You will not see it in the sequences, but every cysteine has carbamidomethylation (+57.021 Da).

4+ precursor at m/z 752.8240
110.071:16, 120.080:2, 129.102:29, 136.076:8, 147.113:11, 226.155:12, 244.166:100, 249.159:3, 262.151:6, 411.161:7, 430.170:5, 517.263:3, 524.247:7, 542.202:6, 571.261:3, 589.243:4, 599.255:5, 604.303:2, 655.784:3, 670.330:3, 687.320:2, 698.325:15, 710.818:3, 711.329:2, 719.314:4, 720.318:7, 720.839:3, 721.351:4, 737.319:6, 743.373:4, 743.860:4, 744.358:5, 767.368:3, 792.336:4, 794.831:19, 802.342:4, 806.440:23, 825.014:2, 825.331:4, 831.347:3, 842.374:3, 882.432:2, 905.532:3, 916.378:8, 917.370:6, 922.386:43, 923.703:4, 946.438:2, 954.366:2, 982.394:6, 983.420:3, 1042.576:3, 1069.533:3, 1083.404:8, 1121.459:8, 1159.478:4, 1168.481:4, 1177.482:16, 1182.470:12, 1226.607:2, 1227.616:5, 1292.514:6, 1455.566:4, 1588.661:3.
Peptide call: (+42.01)-SYHHEEEEVKYDPYDYDLHTGDPK (prob. 0.99)
Precursor error: -3.8 ppm
Share of listed intensity explained: 64%
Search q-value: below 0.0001
Protein match: Eukaryotic translation initiation factor 3 subunit L (eif3s6ip, A0A2U9CHE6)
Position in protein: 2-25
Organism: Scophthalmus maximus
Fragment annotation: y_1 147.113, y_2 244.166, y_5 517.263, y_8 882.432, y_12++ 710.818, b_3 430.170, b_6 825.331, b_7 954.366, b_8 1083.404, b_8++ 542.202, b_9 1182.470, b_10++ 655.784, b_11++ 737.319, b_12 1588.661, b_12++ 794.831, b_15++ 982.394, b_17++ 1121.459, b_19+++ 831.347, b_22+++ 922.386, y_1-H2O 129.102, y_2-H2O 226.155, b_14-NH3++ 916.378, int HTGD 411.161, H immonium 110.071, Y immonium 136.076

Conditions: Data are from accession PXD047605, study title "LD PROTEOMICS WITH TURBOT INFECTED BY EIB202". The sample was sourced from Scophthalmus maximus. The sample: material: liver lipid droplets; time: 48 hours post-injection; treatment: PBS injection (control). Proteolysis was carried out with trypsin. Measured on Q Exactive HF (HCD).